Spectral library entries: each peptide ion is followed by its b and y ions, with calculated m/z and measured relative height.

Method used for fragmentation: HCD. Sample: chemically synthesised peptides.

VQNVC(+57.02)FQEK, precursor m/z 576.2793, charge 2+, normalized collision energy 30
147.113 24 y_1
228.134 67 b_2
276.155 8 y_2
342.177 23 b_3
404.214 14 y_3
441.246 10 b_4
526.745 9 y_8++
551.282 19 y_4
601.276 5 b_5
711.313 44 y_5
810.381 21 y_6
924.424 100 y_7
1052.483 7 y_8

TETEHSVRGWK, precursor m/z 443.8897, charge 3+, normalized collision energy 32
147.113 13 y_1
231.098 44 b_2
323.195 1 y_5++
332.145 3 b_3
333.192 2 y_2
366.711 8 y_6++
390.214 6 y_3
435.241 97 y_7++
461.188 1 b_4
499.239 1 b_9++
499.762 19 y_8++
546.315 6 y_4
550.286 100 y_9++
592.278 4 b_10++
614.807 27 y_10++
645.383 11 y_5
732.415 49 y_6
869.474 19 y_7
998.517 2 y_8

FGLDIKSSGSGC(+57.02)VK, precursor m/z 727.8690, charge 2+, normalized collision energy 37
147.113 74 y_1
205.097 26 b_2
246.181 9 y_2
318.181 9 b_3
433.208 44 b_4
455.227 7 y_9++
607.287 9 y_6
654.335 9 y_13++
694.319 13 y_7
781.351 100 y_8
909.446 36 y_9
1022.530 8 y_10
1137.557 9 y_11

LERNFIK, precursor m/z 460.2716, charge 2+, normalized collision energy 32
147.113 37 y_1
243.134 2 b_2
257.143 1 b_4++
260.197 7 y_2
330.677 10 b_5++
339.208 3 y_5++
399.235 5 b_3
403.730 3 y_6++
513.278 22 b_4
521.308 1 y_4
660.346 100 b_5
677.409 5 y_5
773.430 42 b_6
806.452 8 y_6

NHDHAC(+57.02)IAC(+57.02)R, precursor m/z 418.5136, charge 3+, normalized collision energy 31
175.119 53 y_1
252.109 12 b_2
252.601 15 b_4++
335.150 14 y_2
340.154 9 y_5++
367.136 9 b_3
406.187 100 y_3
504.195 24 b_4
519.271 84 y_4
575.232 11 b_5
679.301 76 y_5
750.339 33 y_6

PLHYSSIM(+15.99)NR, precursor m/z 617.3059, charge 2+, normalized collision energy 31
175.119 9 y_1
211.144 2 b_2
348.203 27 b_3
511.266 5 b_4
512.237 100 y_8++
568.779 14 y_9++
636.313 7 y_5
723.345 41 y_6
886.409 63 y_7
1023.468 14 y_8
1136.552 2 y_9

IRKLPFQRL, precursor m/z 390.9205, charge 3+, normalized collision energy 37
132.102 4 y_1
199.647 2 b_3++
256.189 20 b_4++
270.192 28 b_2
288.203 10 y_2
304.716 4 b_5++
330.695 7 y_5++
398.287 100 b_3
416.262 56 y_3
511.371 22 b_4
563.330 100 y_4
660.383 66 y_5
773.467 2 y_6
901.562 1 y_7

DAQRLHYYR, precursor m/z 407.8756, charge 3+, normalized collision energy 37
175.119 62 y_1
187.071 7 b_2
236.119 3 b_4++
315.130 2 b_3
319.656 16 y_4++
338.182 36 y_2
361.191 2 b_6++
376.198 4 y_5++
454.248 9 y_6++
471.231 35 b_4
501.246 100 y_3
518.278 31 y_7++
553.796 15 y_8++
584.315 8 b_5
638.305 26 y_4
721.374 4 b_6
751.389 15 y_5

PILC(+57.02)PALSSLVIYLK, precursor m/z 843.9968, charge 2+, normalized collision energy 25
147.113 3 y_1
211.144 34 b_2
260.197 5 y_2
324.228 30 b_3
423.260 11 y_3
484.259 59 b_4
536.344 6 y_4
581.312 2 b_5
602.371 13 y_11++
635.413 3 y_5
652.349 4 b_6
682.386 22 y_12++
738.928 8 y_13++
748.497 1 y_6
765.433 8 b_7
795.470 1 y_14++
835.529 7 y_7
852.465 2 b_8
922.561 13 y_8
939.497 1 b_9
1035.645 6 y_9
1052.581 2 b_10
1106.682 4 y_10
1151.649 5 b_11
1203.735 100 y_11
1264.733 5 b_12
1363.765 26 y_12
1427.797 1 b_13
1476.849 18 y_13
1589.933 1 y_14

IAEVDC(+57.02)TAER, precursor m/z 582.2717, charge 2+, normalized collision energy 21
175.119 9 y_1
185.128 79 b_2
304.162 8 y_2
314.171 64 b_3
375.199 9 y_3
376.156 5 y_6++
413.239 33 b_4
425.690 4 y_7++
476.246 12 y_4
490.211 58 y_8++
525.730 24 y_9++
528.266 13 b_5
636.277 24 y_5
688.297 2 b_6
751.304 98 y_6
789.345 3 b_7
850.372 75 y_7
860.382 3 b_8
979.415 100 y_8
989.424 5 b_9
1050.452 40 y_9

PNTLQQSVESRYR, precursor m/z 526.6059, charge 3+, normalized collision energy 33
175.119 7 y_1
212.103 25 b_2
291.161 10 y_4++
313.151 12 b_3
338.182 2 y_2
355.683 1 y_5++
405.217 2 y_6++
426.235 1 b_4
448.733 9 y_7++
512.762 18 y_8++
554.293 2 b_5
576.791 45 y_9++
581.315 5 y_4
633.333 34 y_10++
682.352 1 b_6
683.857 78 y_11++
702.349 1 b_12++
710.358 2 y_5
740.879 100 y_12++
809.426 1 y_6
896.458 1 y_7
1024.517 1 y_8
1152.576 1 y_9

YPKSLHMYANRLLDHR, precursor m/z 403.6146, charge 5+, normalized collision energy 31
156.593 4 y_2++
175.119 27 y_1
214.106 1 y_3++
261.123 2 b_2
270.648 1 y_4++
312.178 100 y_2
327.190 3 y_5++
363.700 1 b_6++
386.544 1 y_9+++
427.205 3 y_3
429.221 2 b_7++
430.224 1 y_10+++
454.564 2 b_11+++
462.262 2 y_7++
475.910 14 y_11+++
476.250 12 b_4
497.781 14 y_8++
513.605 2 y_12+++
540.289 3 y_4
542.616 7 y_13+++
579.312 28 y_9++
585.314 8 y_14+++
644.833 19 y_10++
653.373 2 y_5
713.362 7 y_11++
726.393 1 b_6
769.904 1 y_12++
813.420 4 y_13++

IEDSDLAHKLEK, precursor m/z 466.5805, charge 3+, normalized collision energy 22
147.113 2 y_1
243.134 19 b_2
276.155 1 y_2
327.700 1 y_5++
358.161 1 b_3
363.219 1 y_6++
389.239 1 y_3
419.761 5 y_7++
441.204 1 b_8++
477.274 1 y_8++
505.251 1 b_9++
517.334 1 y_4
520.790 8 y_9++
560.220 2 b_5
561.793 1 b_10++
578.304 100 y_10++
626.314 2 b_11++
642.825 86 y_11++
654.393 3 y_5
673.304 1 b_6
725.430 2 y_6
838.515 1 y_7
953.541 1 y_8
1009.495 1 b_9
1040.573 1 y_9